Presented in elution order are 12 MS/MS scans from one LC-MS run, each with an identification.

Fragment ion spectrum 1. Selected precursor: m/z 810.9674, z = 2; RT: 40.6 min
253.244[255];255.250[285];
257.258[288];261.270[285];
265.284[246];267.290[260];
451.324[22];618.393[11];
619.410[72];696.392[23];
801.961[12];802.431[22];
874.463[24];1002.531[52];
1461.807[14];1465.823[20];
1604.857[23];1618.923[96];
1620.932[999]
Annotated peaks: y1 = 451.324 | y3 = 619.410 | b6 = 874.463 | b7 = 1002.531 | prec-H2O++ = 801.961 | prec = 1620.932
Best match: (+304.21)-QQGGQAQPAK(+304.21)
Conf.: 90%
Modified residues: a TMTpro tag on the N-terminus and a TMTpro tag on K10
Error: -2.3 ppm
Backbone bonds with an ion: 3 of 9
Protein: DNA-binding protein SMUBP-2 (Ighmbp2, G3IEZ7)

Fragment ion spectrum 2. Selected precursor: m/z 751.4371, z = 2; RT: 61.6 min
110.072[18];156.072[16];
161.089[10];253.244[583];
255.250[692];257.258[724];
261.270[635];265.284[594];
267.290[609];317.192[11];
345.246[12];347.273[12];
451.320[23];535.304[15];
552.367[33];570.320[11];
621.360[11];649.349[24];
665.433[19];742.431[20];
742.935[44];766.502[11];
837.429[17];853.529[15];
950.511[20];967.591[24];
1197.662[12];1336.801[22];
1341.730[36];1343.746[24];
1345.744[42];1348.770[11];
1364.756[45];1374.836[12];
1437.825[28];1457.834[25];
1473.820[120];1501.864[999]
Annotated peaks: y1 = 451.320 | y2 = 552.367 | y4 = 766.502 | y5 = 853.529 | b2 = 535.304 | b3 = 649.349 | b5 = 837.429 | b6 = 950.511 | a3 = 621.360 | prec-H2O++ = 742.431 | prec-NH3++ = 742.935 | prec = 1501.864
Best match: (+304.21)-TENSTLTK(+304.21)
Conf.: 90%
Modified residues: a TMTpro tag on the N-terminus and a TMTpro tag on K8
Error: -3.2 ppm
Backbone bonds with an ion: 6 of 7

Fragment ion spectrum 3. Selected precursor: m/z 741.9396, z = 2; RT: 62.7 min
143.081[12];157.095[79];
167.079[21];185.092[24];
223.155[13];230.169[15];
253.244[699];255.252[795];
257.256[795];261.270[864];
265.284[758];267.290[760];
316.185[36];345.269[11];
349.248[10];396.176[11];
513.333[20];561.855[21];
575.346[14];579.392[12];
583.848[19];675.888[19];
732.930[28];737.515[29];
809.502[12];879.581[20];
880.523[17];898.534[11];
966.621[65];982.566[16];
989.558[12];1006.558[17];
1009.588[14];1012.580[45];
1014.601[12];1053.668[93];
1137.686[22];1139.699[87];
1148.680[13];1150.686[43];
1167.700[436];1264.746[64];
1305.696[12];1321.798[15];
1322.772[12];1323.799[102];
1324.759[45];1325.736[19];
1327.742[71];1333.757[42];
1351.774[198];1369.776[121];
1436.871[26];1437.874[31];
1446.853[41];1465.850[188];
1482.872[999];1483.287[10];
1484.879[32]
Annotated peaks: y3 = 316.185 | b1 = 737.515 | b3 = 879.581 | b4 = 966.621 | b5 = 1053.668 | b6 = 1167.700 | b7 = 1264.746 | b8 = 1351.774 | b6-NH3 = 1150.686 | b6-H2O++ = 575.346 | b8-H2O = 1333.757 | a6 = 1139.699 | prec-H2O++ = 732.930 | prec = 1482.872
Best match: (+304.21)-K(+304.21)AASSNPSI
Conf.: 90%
Modified residues: a TMTpro tag on the N-terminus and a TMTpro tag on K1
Error: -3.5 ppm
Backbone bonds with an ion: 7 of 8
Protein: 2'-deoxynucleoside 5'-phosphate N-hydrolase 1 (Dnph1, G3HYT5)

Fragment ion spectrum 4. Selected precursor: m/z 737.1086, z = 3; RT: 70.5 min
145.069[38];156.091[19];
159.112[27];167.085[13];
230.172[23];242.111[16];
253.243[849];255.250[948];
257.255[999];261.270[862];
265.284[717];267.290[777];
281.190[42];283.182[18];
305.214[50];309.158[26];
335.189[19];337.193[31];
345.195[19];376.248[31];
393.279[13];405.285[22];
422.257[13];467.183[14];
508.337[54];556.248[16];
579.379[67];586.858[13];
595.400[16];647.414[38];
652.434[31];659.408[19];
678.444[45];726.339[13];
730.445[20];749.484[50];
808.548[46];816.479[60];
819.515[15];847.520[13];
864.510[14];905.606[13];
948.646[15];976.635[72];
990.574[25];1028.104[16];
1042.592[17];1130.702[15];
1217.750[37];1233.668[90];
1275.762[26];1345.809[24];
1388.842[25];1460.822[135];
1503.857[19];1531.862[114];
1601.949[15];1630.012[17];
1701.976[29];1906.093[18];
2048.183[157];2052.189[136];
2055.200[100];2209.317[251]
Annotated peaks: y2 = 508.337 | y3 = 579.379 | y4 = 678.444 | y5 = 749.484 | y6 = 864.510 | y11 = 1233.668 | b1 = 376.248 | b2 = 808.548 | b3 = 905.606 | b4 = 976.635 | b6 = 1130.702 | b7 = 1217.750 | b9 = 1345.809 | b10 = 1460.822 | b11 = 1531.862 | b13 = 1701.976 | a4 = 948.646 | tag ion = 305.214
Best match: (+304.21)-AK(+304.21)PAPGSGADAVAGK(+304.21)
Conf.: 90%
Modified residues: a TMTpro tag on the N-terminus, a TMTpro tag on K2 and a TMTpro tag on K15
Error: -0.4 ppm
Backbone bonds with an ion: 11 of 14

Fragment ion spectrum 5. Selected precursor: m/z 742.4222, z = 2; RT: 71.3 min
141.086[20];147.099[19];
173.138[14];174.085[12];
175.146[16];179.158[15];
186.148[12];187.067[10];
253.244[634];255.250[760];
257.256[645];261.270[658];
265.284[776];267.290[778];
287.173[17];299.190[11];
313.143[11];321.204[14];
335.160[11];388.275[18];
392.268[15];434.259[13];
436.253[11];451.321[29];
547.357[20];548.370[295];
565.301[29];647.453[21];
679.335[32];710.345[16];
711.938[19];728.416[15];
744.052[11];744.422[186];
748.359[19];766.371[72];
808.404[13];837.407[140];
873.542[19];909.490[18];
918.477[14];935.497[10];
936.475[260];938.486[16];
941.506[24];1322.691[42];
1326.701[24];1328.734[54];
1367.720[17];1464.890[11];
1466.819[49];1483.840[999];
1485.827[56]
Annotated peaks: y1 = 451.321 | y2 = 548.370 | b1 = 436.253 | b2 = 565.301 | b3 = 679.335 | b4 = 766.371 | b5 = 837.407 | b6 = 936.475 | b4-H2O = 748.359 | prec = 1483.840
Best match: (+304.21)-MENSAVPK(+304.21)
Conf.: 90%
Modified residues: a TMTpro tag on the N-terminus and a TMTpro tag on K8
Error: -4.2 ppm
Backbone bonds with an ion: 7 of 7

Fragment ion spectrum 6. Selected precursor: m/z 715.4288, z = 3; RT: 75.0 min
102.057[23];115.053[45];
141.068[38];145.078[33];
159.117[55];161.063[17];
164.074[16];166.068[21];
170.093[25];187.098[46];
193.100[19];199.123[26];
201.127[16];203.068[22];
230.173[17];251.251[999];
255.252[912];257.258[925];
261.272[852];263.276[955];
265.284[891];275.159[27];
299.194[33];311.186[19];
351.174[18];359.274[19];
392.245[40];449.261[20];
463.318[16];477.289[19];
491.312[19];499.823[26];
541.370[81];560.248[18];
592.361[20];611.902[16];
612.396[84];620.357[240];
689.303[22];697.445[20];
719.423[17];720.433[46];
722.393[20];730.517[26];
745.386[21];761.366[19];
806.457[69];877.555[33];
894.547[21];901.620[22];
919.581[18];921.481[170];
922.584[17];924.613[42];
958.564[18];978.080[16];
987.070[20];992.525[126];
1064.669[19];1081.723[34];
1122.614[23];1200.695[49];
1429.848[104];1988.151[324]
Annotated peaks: y4 = 1081.723 | y4++ = 541.370 | y6++ = 612.396 | b1 = 392.245 | b2 = 491.312 | b3 = 620.357 | b4 = 719.423 | b5 = 806.457 | b6 = 921.481 | b7 = 992.525 | a2 = 463.318 | a3 = 592.361
Best match: (+304.21)-SVEVSDAAPTK(+304.21)K(+304.21)
Conf.: 90%
Modified residues: a TMTpro tag on the N-terminus, a TMTpro tag on K11 and a TMTpro tag on K12
Error: -1.1 ppm
Backbone bonds with an ion: 8 of 11
Protein: Nucleolar GTP-binding protein 2 (Gnl2, G3HE17)

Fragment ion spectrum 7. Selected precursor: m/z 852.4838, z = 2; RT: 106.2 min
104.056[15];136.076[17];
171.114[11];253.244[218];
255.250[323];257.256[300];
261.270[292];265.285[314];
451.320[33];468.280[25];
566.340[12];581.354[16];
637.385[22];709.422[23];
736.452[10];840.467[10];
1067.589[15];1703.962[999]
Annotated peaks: y1 = 451.320 | y3 = 637.385 | y4 = 736.452 | b1 = 468.280 | b4 = 709.422 | b5 = 840.467 | b7 = 1067.589 | prec = 1703.962 | Imm-Y = 136.076
Best match: (+304.21)-YLGAMQVADK(+304.21)
Conf.: 90%
Modified residues: a TMTpro tag on the N-terminus and a TMTpro tag on K10
Error: -2.5 ppm
Backbone bonds with an ion: 6 of 9
Protein: Beta-catenin-like protein 1 (Ctnnbl1, G3GXY1)

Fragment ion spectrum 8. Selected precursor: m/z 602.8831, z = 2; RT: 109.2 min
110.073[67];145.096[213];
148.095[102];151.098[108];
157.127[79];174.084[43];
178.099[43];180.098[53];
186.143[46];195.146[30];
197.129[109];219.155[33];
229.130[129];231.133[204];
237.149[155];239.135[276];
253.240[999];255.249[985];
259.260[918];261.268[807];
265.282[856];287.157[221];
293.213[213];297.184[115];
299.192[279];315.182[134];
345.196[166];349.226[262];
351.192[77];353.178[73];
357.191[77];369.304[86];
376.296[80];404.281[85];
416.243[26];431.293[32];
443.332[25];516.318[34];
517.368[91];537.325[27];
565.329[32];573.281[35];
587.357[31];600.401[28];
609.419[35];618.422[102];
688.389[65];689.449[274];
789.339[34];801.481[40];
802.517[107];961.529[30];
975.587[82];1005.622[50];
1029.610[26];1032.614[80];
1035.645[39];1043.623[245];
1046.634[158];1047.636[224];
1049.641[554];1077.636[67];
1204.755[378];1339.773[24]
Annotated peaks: y4 = 516.318 | y5 = 587.357 | y6 = 688.389 | y7 = 801.481 | b1 = 404.281 | b2 = 517.368 | b3 = 618.422 | b4 = 689.449 | b3-H2O = 600.401 | prec = 1204.755
Best match: (+304.21)-VITALVER
Conf.: 90%
Modified residues: a TMTpro tag on the N-terminus
Error: +0.4 ppm
Backbone bonds with an ion: 4 of 7
Protein: Kinesin-like protein KIF11 (LOC113839111, A0A9J7HDL4)

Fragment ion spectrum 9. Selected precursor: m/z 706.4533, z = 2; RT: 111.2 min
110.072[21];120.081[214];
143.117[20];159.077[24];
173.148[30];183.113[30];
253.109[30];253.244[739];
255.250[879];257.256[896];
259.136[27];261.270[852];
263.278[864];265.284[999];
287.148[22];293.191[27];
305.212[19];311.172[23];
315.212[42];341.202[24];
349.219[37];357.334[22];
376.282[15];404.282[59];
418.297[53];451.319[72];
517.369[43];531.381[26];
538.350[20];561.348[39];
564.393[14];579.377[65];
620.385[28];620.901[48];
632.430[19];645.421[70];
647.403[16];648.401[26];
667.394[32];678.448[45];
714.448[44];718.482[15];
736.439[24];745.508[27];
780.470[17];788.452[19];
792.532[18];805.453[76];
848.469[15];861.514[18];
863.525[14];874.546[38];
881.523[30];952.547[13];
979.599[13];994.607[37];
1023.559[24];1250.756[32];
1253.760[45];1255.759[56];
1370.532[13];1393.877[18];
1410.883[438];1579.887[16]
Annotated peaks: y1 = 451.319 | y2 = 538.350 | y3 = 667.394 | y4 = 780.470 | y5 = 881.523 | y6 = 994.607 | b1 = 418.297 | b2 = 531.381 | b3 = 632.430 | b4 = 745.508 | b5 = 874.546 | tag ion = 305.212
Best match: (+304.21)-ILTLESK(+304.21)
Conf.: 85%
Modified residues: a TMTpro tag on the N-terminus and a TMTpro tag on K7
Error: -1.6 ppm
Backbone bonds with an ion: 6 of 6

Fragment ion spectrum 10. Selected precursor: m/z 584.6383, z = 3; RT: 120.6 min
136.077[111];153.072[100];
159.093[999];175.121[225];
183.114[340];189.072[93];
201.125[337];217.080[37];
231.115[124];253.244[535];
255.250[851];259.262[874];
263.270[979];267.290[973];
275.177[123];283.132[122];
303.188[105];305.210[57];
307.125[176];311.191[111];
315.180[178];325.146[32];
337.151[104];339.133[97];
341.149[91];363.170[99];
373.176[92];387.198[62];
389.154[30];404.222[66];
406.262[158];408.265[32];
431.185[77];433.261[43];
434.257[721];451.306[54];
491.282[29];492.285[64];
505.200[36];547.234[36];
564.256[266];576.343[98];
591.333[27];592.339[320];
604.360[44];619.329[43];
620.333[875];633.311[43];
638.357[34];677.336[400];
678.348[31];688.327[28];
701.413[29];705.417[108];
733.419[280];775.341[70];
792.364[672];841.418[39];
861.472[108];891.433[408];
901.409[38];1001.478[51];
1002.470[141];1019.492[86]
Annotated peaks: y1 = 175.121 | y3 = 404.222 | y4 = 564.256 | y5 = 677.336 | y6 = 792.364 | y7 = 891.433 | y8 = 1019.492 | b1 = 434.257 | b2 = 620.333 | b3 = 733.419 | b4 = 861.472 | y3-NH3 = 387.198 | y4-NH3 = 547.234 | y6-NH3 = 775.341 | y8-H2O = 1001.478 | y8-NH3 = 1002.470 | a1 = 406.262 | a2 = 592.339 | a3 = 705.417 | Imm-W = 159.093
Best match: (+304.21)-EWLQVDLC(+57.02)TQR
Conf.: 99%
Modified residues: a TMTpro tag on the N-terminus and carbamidomethylation on C8
Error: -3.8 ppm
Backbone bonds with an ion: 9 of 10

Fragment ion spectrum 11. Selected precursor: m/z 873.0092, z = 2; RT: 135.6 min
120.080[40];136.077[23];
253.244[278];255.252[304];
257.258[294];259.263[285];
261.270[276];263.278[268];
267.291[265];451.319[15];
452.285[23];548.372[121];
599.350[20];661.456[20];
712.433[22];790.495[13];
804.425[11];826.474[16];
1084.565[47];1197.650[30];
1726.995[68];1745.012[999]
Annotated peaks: y1 = 451.319 | y2 = 548.372 | y3 = 661.456 | y4 = 790.495 | b1 = 452.285 | b2 = 599.350 | b3 = 712.433 | b4 = 826.474 | b6 = 1084.565 | b7 = 1197.650 | prec = 1745.012 | Imm-F = 120.080
Best match: (+304.21)-FFLNEEIPK(+304.21)
Conf.: 90%
Modified residues: a TMTpro tag on the N-terminus and a TMTpro tag on K9
Error: -1.0 ppm
Backbone bonds with an ion: 8 of 8
Protein: Caspase-8 (Casp8, B2CMK5)

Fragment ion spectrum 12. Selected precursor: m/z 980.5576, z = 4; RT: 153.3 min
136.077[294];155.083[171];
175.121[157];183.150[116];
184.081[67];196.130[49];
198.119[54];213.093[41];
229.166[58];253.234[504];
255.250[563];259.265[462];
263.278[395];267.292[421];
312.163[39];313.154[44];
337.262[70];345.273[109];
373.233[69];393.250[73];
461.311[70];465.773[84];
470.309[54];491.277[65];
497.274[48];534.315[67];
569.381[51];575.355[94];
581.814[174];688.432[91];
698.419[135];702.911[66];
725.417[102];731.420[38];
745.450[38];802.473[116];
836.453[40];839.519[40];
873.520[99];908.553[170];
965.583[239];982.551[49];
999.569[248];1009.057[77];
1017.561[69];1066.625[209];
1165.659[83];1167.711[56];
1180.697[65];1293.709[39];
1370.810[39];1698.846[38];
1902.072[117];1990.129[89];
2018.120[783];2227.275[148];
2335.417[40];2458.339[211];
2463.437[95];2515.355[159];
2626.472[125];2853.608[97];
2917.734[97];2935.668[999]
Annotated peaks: y1 = 175.121 | y4 = 470.309 | y5 = 569.381 | y6 = 698.419 | y8 = 908.553 | y9 = 965.583 | y10 = 1066.625 | y13++ = 702.911 | y14++ = 731.420 | y18 = 1902.072 | y19++ = 1167.711 | y20 = 2463.437 | y21 = 2626.472 | b2 = 461.311 | b3 = 575.355 | b4 = 688.432 | b5 = 745.450 | b6 = 802.473 | b7 = 873.520 | b9 = 1017.561 | b11 = 1293.709 | b14 = 2018.120 | b18 = 2458.339 | b19 = 2515.355 | b22 = 2853.608 | b9-H2O = 999.569 | a14 = 1990.129 | int(GP) = 155.083 | int(PQITG) = 497.274 | int(YEK(+304.21)) = 725.417 | Imm-Y = 136.077
Best match: (+304.21)-GVNIGGAGSYIYEK(+304.21)PLTEGPQITGPIEVPVVR
Conf.: 90%
Modified residues: a TMTpro tag on the N-terminus and a TMTpro tag on K14
Error: +6.7 ppm
Backbone bonds with an ion: 20 of 31

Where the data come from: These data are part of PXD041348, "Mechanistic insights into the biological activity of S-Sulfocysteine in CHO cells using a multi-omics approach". The sample was taken from Cricetulus griseus. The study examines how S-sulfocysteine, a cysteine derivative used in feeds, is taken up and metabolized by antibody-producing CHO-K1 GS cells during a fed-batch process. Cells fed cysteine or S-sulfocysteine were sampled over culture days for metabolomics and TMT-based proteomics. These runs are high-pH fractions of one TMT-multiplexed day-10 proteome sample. Cell pellets lysed in RIPA, reduced/alkylated, on-bead trypsin digestion (KingFisher), TMTpro 16plex labeling, mixed, high-pH reversed-phase fractionation; nanoLC on Aurora C18 column with timsTOF Pro in DDA-PASEF positive mode. The sample: run type: fraction series; strain: CHO-K1 GS; material: cells; extract: tryptic peptides, high pH reversed-phase fraction; fraction: fraction 3. Digestion: trypsin. Measured on timsTOF Pro.